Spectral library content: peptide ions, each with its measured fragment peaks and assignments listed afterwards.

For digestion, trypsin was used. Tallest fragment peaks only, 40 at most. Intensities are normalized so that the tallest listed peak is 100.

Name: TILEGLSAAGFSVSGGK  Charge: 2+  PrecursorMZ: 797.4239
215.132 26
300.148 23
328.216 12 b3
413.234 10 ILEG internal
429.265 13 a4
457.260 24 b4
482.251 14
496.270 10 b5-18
514.284 28 b5
534.280 37 y6
573.812 14
598.368 23
609.355 35 b6-18
627.359 12 b6
628.370 14
681.352 54 y7
690.361 33 y15(2+)
690.856 35 y15(2+) isotope
696.384 15 b7-18
714.403 36 b7
738.380 59 y8
749.382 14
759.399 10
767.846 10
787.432 16
789.394 17
795.803 17
809.408 55 y9
846.418 12
856.474 20 b9
879.477 13
880.451 50 y10
903.458 13
967.478 70 y11
1137.584 42 y13
1266.624 27 y14
1576.836 24
1592.698 70
1592.725 42
1592.812 100
Confidence: 99%

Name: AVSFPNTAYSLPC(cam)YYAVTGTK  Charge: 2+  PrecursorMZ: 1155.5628
305.178 2 y3
325.181 2
368.183 2
377.214 2
382.218 2
387.198 7 b4-18
406.222 8 y4
455.223 2
482.198 2
505.289 2 y5
548.262 2
558.184 2
576.332 7 y6
585.263 2
600.275 3
671.306 2
699.347 2 b7-18
717.354 7 b7
744.368 2
747.369 3
770.376 3 b8-18
770.398 2
788.388 9 b8
853.902 3
944.948 4 y17-17(2+)
954.988 2
955.454 2
1027.507 3
1027.968 2
1038.484 2 b10
1085.510 2
1134.557 3
1147.029 4 p-17(2+)
1151.566 2 b11
1161.545 2
1905.901 36 y17
2139.997 9 y19
2293.094 10
2310.115 100
2316.091 8
Confidence: 99%

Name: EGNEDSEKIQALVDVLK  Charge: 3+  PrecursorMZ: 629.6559
260.192 13 y2
283.094 20
396.118 10
412.141 16 b4-18
430.153 15 b4
443.139 10
474.291 32 y4
478.715 9
510.142 11
527.164 13 b5-18
528.159 9 b5-17
556.738 10 b10-18(2+)
563.862 15 y10(2+)
573.354 63 y5
592.762 10 b11-17(2+)
601.768 12
611.378 10
614.201 12 b6-18
618.315 22
649.307 9
686.440 40 y6
743.241 11 b7-18
757.478 72 y7
761.243 10 b7
786.430 17
868.508 17 y8-17
871.340 9 b8-18
885.537 37 y8
984.421 21 b9-18
1002.436 10 b9
1342.782 61 y12
1457.813 88 y13
1586.866 76 y14
1665.868 16
1700.892 32
1700.899 9 y15
1757.918 30 y16
1833.911 14
1868.927 29
1886.961 100 p
Confidence: 99%

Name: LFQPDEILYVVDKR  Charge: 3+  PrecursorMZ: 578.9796
276.129 4
303.212 8 y2
324.112 5
342.131 30 PDE internal
342.168 3
389.218 6 b3
390.229 4 y6(2+)
419.238 3
449.912 4
453.155 10
455.207 13
480.914 3
517.303 8 y4
534.748 3
538.242 9
540.295 3
555.719 3
563.963 3
566.241 3
567.824 3 y9(2+)
568.298 5 PDEIL internal
573.979 3
616.368 21 y5
625.840 5
662.316 5
673.869 27 y11(2+)
676.362 3
678.362 4
686.354 3
696.363 4
730.336 14 b6
737.889 9 y12(2+)
738.404 4
779.437 30 y6
793.908 4
830.431 4
892.522 19 y7
1249.678 3 y10
1346.727 100 y11
1456.765 57 y12-18
Confidence: 99%

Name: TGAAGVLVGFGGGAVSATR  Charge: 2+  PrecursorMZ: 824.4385
276.162 5 y2
340.154 6 b5-18
341.220 5
358.169 18 b5
360.181 7
382.162 4
411.144 4
430.238 5
432.216 4
434.232 5 y4
439.221 7 b6-18
449.156 5
457.234 29 b6
530.245 4
542.322 5 a7
552.306 7 b7-18
570.319 26 b7
572.327 6
596.820 5
645.809 5
661.360 8 y7
669.386 34 b8
709.887 5 y16(2+)
710.394 9
726.406 7 b9
745.401 6 y17(2+)
815.921 16 p-17(2+)
819.706 5
826.354 13
873.473 9 b10
923.473 6
979.491 32 y11
981.504 8
1078.568 8 y12
1191.664 14
1548.785 22
1565.746 23
1630.742 8
1645.688 20
1647.887 100
Confidence: 99%